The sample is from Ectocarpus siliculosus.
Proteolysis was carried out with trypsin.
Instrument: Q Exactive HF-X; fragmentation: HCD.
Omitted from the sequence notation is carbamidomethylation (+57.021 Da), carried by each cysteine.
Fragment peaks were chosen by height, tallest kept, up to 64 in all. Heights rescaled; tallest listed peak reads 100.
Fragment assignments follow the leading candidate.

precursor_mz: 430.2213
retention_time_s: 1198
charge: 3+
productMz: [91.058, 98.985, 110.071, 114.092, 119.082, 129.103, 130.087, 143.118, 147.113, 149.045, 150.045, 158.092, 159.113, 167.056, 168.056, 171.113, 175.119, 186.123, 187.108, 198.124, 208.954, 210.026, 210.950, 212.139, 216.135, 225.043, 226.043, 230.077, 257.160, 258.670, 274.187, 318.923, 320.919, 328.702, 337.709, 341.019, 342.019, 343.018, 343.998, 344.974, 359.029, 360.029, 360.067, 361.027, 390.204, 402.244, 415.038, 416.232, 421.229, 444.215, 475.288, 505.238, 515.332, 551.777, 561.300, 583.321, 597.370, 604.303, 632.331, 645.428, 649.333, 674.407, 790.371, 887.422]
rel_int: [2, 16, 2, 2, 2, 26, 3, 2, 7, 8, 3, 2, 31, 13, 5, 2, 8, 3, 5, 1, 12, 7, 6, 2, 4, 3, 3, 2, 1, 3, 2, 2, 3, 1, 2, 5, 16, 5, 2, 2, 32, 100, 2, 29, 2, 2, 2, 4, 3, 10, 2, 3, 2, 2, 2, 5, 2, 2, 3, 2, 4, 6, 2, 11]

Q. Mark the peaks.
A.
175.12 y1 +R
390.20 y3 +QS
505.24 y4 +D
604.30 y5 +V
790.37 y7 +GE
887.42 y8 +P
444.22 y8(2+)
551.78 y10(2+) +SK
187.11 b2 +SV
158.09 y1-NH3
159.11 a2

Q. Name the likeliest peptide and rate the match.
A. SVSKPGEVDQSR
Confidence in the match: high

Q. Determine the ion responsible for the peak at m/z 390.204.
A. m/z 390.204 is assigned as y3, that is, the last 3 residues (QSR), charge 1+.